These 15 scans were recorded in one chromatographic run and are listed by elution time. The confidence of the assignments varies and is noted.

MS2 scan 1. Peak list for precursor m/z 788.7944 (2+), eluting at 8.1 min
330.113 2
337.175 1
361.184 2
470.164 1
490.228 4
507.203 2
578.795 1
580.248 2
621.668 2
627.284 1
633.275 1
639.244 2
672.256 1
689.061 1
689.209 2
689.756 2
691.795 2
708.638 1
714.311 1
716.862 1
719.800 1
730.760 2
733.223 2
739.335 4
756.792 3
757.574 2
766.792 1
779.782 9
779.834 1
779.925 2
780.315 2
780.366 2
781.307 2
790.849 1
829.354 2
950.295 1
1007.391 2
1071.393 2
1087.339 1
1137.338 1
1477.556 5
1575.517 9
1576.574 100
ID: EAM[+15.9949]SAY[+79.9663]NSHEEGR
Reliability: probable
Mods: oxidation on M3 and phosphorylation on Y6
Formula: C59H90N19O28PS
Monoisotopic mass: 1575.5661 Da
Matched intensity: 67%
Protein's organism: Homo sapiens
Precursor neutral mass: 1575.574 Da
Assigned peaks: y3 = 361.184 | y4 = 490.228 | y5 = 627.284 | y6 = 714.311 | y8 = 1071.393 | b8 = 950.295 | b9 = 1087.339 | b3-H2O = 330.113 | prec-CH4SO²⁺ = 756.792 | prec-H2O²⁺ = 779.782 | prec = 1576.574

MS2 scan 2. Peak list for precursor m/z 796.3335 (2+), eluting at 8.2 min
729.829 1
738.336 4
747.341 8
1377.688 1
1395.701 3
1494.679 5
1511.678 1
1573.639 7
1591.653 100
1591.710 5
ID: VRSS[+79.9663]PSGNTQSS[+79.9663]PK
Reliability: outside chance
Not ruled out: VRSS[+79.9663]PSGNTQS[+79.9663]SPK, outside chance; VRS[+79.9663]SPSGNTQSS[+79.9663]PK, outside chance
Precursor neutral mass: 1590.652 Da
Assigned peaks, assuming the first: prec-H3PO4²⁺ = 747.341 | prec = 1591.653

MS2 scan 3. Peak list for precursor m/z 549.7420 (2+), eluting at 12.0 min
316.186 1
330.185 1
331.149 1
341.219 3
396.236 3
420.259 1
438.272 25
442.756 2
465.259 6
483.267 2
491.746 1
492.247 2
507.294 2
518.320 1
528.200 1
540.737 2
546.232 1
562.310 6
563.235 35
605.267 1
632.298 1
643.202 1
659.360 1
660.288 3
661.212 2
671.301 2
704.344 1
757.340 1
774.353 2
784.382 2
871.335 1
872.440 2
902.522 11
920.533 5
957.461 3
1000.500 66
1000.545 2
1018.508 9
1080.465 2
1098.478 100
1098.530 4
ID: ARS[+79.9663]VS[+79.9663]PPPK
Reliability: secure
Mods: phosphorylation on S3 and phosphorylation on S5
Formula: C41H73N13O18P2
Monoisotopic mass: 1097.4672 Da
Matched intensity: 57%
Protein's organism: Homo sapiens
Precursor neutral mass: 1097.469 Da
Assigned peaks: y3 = 341.219 | y4 = 438.272 | y5 = 605.267 | y6 = 704.344 | y7 = 871.335 | b5 = 661.212 | y4-H2O = 420.259 | y5-H3PO4 = 507.294 | b4-H3PO4 = 396.236 | b5-H3PO4 = 563.235 | b5-H2O = 643.202 | b6-H3PO4 = 660.288 | b7-H3PO4 = 757.340 | prec-H2O²⁺ = 540.737 | prec = 1098.478

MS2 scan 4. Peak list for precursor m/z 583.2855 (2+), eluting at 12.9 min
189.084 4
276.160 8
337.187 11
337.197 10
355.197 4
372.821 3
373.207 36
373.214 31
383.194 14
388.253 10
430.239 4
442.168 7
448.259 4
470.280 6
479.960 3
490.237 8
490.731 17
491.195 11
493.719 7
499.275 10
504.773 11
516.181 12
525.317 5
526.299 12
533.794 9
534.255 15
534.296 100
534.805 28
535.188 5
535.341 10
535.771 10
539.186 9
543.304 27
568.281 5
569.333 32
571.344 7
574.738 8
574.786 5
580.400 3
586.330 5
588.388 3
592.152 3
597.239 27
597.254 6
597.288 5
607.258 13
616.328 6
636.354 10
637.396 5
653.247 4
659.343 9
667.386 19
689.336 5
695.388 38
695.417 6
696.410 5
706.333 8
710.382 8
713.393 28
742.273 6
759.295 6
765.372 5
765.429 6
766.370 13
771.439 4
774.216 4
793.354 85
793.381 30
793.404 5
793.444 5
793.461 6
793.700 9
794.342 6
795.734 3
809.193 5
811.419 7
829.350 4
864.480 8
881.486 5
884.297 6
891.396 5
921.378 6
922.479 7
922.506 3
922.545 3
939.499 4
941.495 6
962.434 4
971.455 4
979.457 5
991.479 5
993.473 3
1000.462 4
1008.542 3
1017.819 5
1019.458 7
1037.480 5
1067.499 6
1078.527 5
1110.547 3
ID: SVSRS[+79.9663]PVPEK
Reliability: secure
Mods: phosphorylation on S5
Formula: C46H81N14O19P
Monoisotopic mass: 1164.5540 Da
Matched intensity: 35%
Protein's organism: Homo sapiens
Precursor neutral mass: 1164.556 Da
Assigned peaks: y2 = 276.160 | y3 = 373.207 | y5 = 569.333 | y8 = 979.457 | y8²⁺ = 490.237 | y9 = 1078.527 | b4 = 430.239 | b5 = 597.239 | b7 = 793.354 | b9 = 1019.458 | y3-H2O = 355.197 | y8-H3PO4 = 881.486 | y8-NH3 = 962.434 | b7-H3PO4 = 695.388 | prec-H3PO4²⁺ = 534.296

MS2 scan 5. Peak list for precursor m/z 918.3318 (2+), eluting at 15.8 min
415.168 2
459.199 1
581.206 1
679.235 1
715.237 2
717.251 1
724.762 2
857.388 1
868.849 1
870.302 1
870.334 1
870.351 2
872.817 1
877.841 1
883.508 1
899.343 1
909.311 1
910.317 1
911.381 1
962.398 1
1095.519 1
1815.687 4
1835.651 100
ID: AC[+57.0215]VQGEC[+57.0215]GVC[+57.0215]HY[+79.9663]C[+57.0215]R
Reliability: uncertain
Precursor neutral mass: 1834.649 Da
Assigned peaks: y4 = 715.237 | b4 = 459.199 | prec-H2O²⁺ = 909.311 | prec = 1835.651

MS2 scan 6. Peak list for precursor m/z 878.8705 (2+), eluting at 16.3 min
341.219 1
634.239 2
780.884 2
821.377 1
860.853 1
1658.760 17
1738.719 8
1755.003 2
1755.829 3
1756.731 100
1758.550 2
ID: SRS[+79.9663]PGS[+79.9663]PVGEGTGSPPK
Reliability: outside chance
Not ruled out: SRS[+79.9663]PGSPVGEGTGS[+79.9663]PPK, outside chance; S[+79.9663]RSPGS[+79.9663]PVGEGTGSPPK, outside chance; SRSPGS[+79.9663]PVGEGTGS[+79.9663]PPK, outside chance
Precursor neutral mass: 1755.726 Da
Assigned peaks, assuming the first: y3 = 341.219 | b6-H3PO4 = 634.239 | prec = 1756.731

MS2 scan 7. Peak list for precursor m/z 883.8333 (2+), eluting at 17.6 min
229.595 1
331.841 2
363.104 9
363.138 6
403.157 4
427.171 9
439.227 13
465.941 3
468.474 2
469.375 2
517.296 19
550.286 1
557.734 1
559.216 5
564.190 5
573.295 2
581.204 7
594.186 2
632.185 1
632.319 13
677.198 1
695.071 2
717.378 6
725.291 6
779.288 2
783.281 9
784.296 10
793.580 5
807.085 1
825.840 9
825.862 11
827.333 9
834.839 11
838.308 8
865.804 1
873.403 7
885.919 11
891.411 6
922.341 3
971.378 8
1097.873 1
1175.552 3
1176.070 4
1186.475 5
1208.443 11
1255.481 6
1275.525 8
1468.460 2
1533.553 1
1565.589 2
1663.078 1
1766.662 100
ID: TTC[+57.0215]MSSQGS[+79.9663]DDEQIK
Reliability: favoured
Not ruled out: TTC[+57.0215]MSS[+79.9663]QGSDDEQIK, outside chance
Protein's organism: Homo sapiens
Precursor neutral mass: 1765.652 Da
Assigned peaks, assuming the first: y4 = 517.296 | y5 = 632.319 | y8 = 971.378 | y10 = 1186.475 | b3 = 363.138 | b5 = 581.204 | y8-H3PO4 = 873.403 | y11-H2O = 1255.481 | b9-H3PO4 = 922.341 | prec-H3PO4²⁺ = 834.839 | prec = 1766.662

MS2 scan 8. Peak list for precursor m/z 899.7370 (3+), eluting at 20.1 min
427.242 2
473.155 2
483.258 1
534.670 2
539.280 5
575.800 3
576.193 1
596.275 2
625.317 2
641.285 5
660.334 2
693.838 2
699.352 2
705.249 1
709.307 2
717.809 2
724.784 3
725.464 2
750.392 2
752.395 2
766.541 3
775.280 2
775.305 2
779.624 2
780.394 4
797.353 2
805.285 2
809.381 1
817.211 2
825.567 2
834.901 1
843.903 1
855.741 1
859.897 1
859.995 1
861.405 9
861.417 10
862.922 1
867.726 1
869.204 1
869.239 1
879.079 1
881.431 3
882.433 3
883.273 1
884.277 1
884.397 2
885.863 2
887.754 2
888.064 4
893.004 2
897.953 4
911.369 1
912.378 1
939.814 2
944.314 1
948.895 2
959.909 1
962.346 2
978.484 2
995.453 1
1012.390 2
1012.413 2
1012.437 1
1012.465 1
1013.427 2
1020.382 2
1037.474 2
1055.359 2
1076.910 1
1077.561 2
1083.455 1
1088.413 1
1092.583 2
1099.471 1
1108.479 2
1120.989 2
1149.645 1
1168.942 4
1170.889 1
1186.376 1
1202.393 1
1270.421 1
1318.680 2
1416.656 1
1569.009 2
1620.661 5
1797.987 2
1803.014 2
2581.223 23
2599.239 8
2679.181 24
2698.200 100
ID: FAPSPATAQLAGHSMDY[+79.9663]SQEMHLK
Reliability: outside chance
Not ruled out: FAPSPATAQLAGHS[+79.9663]MDYSQEMHLK, outside chance; FAPSPATAQLAGHSMDYS[+79.9663]QEMHLK, outside chance
Precursor neutral mass: 2696.189 Da
Assigned peaks, assuming the first: y11²⁺ = 724.784 | y17²⁺ = 1013.427 | y19²⁺ = 1099.471 | b13²⁺ = 625.317 | b14-H2O = 1318.680 | b14-NH3²⁺ = 660.334 | b19-NH3²⁺ = 1012.413

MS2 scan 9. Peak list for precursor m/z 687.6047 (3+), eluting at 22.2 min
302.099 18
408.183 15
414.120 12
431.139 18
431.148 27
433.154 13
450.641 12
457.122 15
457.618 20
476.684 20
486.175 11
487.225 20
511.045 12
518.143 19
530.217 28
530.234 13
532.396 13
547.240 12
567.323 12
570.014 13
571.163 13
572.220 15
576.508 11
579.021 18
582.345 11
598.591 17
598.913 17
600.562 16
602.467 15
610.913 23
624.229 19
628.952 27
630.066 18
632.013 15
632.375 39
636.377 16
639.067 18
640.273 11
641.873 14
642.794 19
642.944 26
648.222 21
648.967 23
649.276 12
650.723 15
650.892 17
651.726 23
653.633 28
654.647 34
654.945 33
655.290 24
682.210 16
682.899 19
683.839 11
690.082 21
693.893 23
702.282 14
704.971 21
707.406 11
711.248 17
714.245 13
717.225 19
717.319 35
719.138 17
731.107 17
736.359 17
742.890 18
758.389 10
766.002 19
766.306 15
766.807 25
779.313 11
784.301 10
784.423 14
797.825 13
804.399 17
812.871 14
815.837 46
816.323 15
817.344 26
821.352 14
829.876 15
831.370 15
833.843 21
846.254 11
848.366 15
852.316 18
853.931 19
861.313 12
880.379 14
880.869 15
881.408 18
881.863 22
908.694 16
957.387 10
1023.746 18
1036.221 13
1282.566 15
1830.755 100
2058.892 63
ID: DDAEVERLT[+79.9663]C[+57.0215]EEEEEK
Reliability: probable
Mods: phosphorylation on T9 and carbamidomethylation on C10
Formula: C78H126N21O40PS
Monoisotopic mass: 2059.7929 Da
Matched intensity: 19%
Precursor neutral mass: 2059.792 Da
Assigned peaks: y7²⁺ = 476.684 | y11²⁺ = 766.306 | y12²⁺ = 815.837 | y14 = 1830.755 | b3 = 302.099 | b4 = 431.139 | b5 = 530.217 | b7²⁺ = 408.183 | y11-H3PO4²⁺ = 717.319 | y13-H3PO4²⁺ = 831.370 | prec-H3PO4³⁺ = 654.945 | y11²⁺+i = 766.807

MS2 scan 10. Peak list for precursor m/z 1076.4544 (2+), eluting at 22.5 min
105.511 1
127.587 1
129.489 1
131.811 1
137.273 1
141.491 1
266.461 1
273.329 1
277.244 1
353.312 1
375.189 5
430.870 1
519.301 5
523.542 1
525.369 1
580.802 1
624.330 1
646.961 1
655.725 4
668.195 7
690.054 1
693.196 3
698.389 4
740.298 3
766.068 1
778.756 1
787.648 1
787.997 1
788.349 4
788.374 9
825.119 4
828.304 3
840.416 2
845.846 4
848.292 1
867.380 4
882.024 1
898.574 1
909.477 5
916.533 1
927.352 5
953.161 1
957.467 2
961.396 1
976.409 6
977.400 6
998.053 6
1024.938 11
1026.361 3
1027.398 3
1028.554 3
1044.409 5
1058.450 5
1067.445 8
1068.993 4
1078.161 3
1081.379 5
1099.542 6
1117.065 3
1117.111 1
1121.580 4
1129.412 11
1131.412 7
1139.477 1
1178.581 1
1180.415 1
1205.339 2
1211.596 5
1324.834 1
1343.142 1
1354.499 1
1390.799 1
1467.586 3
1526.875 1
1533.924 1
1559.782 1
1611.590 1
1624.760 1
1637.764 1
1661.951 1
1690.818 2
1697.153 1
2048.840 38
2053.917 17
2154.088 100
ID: LSSSSPGATVSPSSS[+79.9663]DAEYDK
Reliability: outside chance
Not ruled out: LSSSSPGATVSPSSSDAEY[+79.9663]DK, outside chance; LSSSSPGATVSPS[+79.9663]SSDAEYDK, outside chance; LSSSSPGATVSPSS[+79.9663]SDAEYDK, outside chance
Precursor neutral mass: 2150.894 Da
Assigned peaks, assuming the first: y6 = 740.298 | y9 = 1081.379 | y16²⁺ = 845.846 | y19²⁺ = 976.409 | b4 = 375.189 | b9 = 788.374 | prec-H2O²⁺ = 1067.445

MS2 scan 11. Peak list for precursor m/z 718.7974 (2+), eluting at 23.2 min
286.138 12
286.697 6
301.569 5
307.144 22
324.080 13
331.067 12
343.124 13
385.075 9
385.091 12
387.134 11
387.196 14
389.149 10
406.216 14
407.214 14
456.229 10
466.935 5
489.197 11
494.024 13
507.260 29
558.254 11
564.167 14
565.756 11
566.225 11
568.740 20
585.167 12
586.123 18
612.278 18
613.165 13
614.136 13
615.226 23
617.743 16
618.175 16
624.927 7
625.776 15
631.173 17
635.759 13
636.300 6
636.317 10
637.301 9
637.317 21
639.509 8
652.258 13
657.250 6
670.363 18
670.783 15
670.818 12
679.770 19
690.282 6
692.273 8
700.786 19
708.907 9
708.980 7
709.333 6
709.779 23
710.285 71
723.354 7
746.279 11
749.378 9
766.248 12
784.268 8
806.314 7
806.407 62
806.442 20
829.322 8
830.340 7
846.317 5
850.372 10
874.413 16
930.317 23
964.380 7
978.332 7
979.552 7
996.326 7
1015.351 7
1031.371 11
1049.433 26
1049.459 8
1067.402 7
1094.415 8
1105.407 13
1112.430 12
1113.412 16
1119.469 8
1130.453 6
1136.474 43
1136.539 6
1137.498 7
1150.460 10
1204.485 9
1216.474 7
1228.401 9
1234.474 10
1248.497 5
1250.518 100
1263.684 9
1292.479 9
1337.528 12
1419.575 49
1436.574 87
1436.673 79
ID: GENSY[+79.9663]GLETVC[+57.0215]K
Reliability: secure
Mods: phosphorylation on Y5 and carbamidomethylation on C11
Formula: C56H90N15O25PS
Monoisotopic mass: 1435.5691 Da
Matched intensity: 40%
Protein's organism: Homo sapiens
Precursor neutral mass: 1435.580 Da
Assigned peaks: y2 = 307.144 | y3 = 406.216 | y4 = 507.260 | y5 = 636.300 | y6 = 749.378 | y7 = 806.407 | y8 = 1049.433 | y9 = 1136.474 | y9²⁺ = 568.740 | y10 = 1250.518 | y11²⁺ = 690.282 | b5 = 631.173 | b8 = 930.317 | b9 = 1031.371 | b10 = 1130.453 | b5-H2O = 613.165 | b7-NH3 = 784.268 | b10-H2O = 1112.430 | b10-NH3 = 1113.412 | prec-H2O²⁺ = 709.779 | prec-NH3²⁺ = 710.285 | prec = 1436.574

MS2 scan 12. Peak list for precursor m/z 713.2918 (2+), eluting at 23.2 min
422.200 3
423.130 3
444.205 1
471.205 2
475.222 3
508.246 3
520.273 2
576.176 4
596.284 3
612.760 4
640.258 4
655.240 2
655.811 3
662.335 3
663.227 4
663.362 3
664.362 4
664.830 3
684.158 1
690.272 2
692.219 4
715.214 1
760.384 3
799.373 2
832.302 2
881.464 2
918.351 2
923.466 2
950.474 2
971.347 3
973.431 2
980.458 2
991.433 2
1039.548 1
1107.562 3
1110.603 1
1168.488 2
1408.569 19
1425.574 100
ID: KESYSVY[+79.9663]VY[+79.9663]K
Reliability: uncertain
Not ruled out: KESYS[+79.9663]VY[+79.9663]VYK, outside chance
Precursor neutral mass: 1424.569 Da
Assigned peaks, assuming the first: y6 = 918.351 | b4 = 508.246 | y4-NH3 = 715.214 | prec = 1425.574

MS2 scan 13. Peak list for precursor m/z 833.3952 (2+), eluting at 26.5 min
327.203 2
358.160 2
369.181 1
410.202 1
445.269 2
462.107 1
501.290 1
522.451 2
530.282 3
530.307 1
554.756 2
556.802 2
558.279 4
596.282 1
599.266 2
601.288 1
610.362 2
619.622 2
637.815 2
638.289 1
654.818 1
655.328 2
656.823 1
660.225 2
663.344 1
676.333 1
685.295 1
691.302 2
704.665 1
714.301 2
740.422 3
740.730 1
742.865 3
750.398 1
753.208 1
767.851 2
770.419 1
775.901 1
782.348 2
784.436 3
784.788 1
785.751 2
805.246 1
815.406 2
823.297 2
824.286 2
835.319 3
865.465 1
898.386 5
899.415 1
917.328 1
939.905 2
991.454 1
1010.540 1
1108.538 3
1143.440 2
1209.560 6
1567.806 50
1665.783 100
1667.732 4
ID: IEDVTPIPSDS[+79.9663]TRR
Reliability: uncertain
Not ruled out: IEDVTPIPSDST[+79.9663]RR, outside chance
Protein's organism: Homo sapiens
Precursor neutral mass: 1664.776 Da
Assigned peaks, assuming the first: y4 = 599.266 | y9²⁺ = 554.756 | y10 = 1209.560 | y11²⁺ = 654.818 | b3 = 358.160 | b5 = 558.279 | b6 = 655.328 | b8 = 865.465 | y4-H3PO4 = 501.290 | y9-H3PO4 = 1010.540 | y10-H2O²⁺ = 596.282 | y12-H3PO4²⁺ = 663.344 | y13-H2O²⁺ = 767.851 | b7-H2O = 750.398 | a5 = 530.282 | prec = 1665.783

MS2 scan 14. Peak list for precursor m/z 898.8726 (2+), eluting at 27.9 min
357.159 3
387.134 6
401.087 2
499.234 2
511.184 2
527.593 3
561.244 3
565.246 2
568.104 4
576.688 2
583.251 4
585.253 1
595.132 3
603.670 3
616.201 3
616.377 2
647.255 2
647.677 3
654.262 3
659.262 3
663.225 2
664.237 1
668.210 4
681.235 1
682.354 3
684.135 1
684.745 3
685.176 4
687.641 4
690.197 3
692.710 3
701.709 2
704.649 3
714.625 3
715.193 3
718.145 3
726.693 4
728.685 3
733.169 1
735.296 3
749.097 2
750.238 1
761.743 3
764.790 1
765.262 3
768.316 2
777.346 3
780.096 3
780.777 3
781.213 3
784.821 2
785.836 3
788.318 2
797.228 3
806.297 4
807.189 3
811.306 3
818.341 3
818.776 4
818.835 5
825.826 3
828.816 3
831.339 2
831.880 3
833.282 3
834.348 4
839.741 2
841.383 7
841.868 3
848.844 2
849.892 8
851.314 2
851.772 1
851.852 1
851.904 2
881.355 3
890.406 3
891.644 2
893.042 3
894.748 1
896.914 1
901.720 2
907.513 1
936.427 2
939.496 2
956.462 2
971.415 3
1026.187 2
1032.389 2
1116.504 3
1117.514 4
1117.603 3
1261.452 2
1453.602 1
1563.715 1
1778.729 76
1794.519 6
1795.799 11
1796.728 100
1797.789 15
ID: EPC[+57.0215]IT[+79.9663]PS[+79.9663]GITYDRK
Reliability: favoured
Not ruled out: EPC[+57.0215]IT[+79.9663]PSGIT[+79.9663]YDRK, outside chance; EPC[+57.0215]IT[+79.9663]PSGITY[+79.9663]DRK, outside chance
Protein's organism: Homo sapiens
Precursor neutral mass: 1795.731 Da
Assigned peaks, assuming the first: y5 = 682.354 | y9 = 1116.504 | y12²⁺ = 785.836 | y13²⁺ = 834.348 | b3 = 387.134 | b5 = 681.235 | b13²⁺ = 825.826 | b5-H3PO4 = 583.251 | b5-H2O = 663.225 | prec-H3PO4²⁺ = 849.892 | prec = 1796.728

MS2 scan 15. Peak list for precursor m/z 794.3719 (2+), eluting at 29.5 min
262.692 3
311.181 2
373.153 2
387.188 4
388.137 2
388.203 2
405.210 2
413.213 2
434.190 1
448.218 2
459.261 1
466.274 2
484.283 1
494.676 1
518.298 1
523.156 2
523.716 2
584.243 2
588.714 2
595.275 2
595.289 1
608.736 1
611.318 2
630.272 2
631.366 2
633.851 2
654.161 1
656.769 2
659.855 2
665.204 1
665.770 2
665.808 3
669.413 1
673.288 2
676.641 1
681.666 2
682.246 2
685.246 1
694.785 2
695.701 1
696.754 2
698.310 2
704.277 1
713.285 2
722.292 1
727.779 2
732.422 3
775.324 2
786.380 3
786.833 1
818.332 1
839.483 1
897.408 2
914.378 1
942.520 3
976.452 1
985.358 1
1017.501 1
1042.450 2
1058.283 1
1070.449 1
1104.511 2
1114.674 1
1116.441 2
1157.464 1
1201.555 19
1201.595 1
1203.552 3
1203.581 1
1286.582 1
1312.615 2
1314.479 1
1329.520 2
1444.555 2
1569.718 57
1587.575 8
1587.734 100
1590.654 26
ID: EKEPEY[+79.9663]TLLTER
Reliability: probable
Mods: phosphorylation on Y6
Formula: C66H107N16O27P
Monoisotopic mass: 1586.7229 Da
Matched intensity: 42%
Protein's organism: Homo sapiens
Precursor neutral mass: 1586.729 Da
Assigned peaks: y3 = 405.210 | y4 = 518.298 | y5 = 631.366 | y6 = 732.422 | y8 = 1104.511 | y9 = 1201.555 | y10²⁺ = 665.808 | b3 = 387.188 | b8 = 1070.449 | b5-H2O = 595.275 | b11-H2O²⁺ = 698.310 | a8 = 1042.450 | prec = 1587.734

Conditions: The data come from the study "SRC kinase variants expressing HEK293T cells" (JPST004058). Organism(s): Homo sapiens. Proteins were proteolysed with trypsin.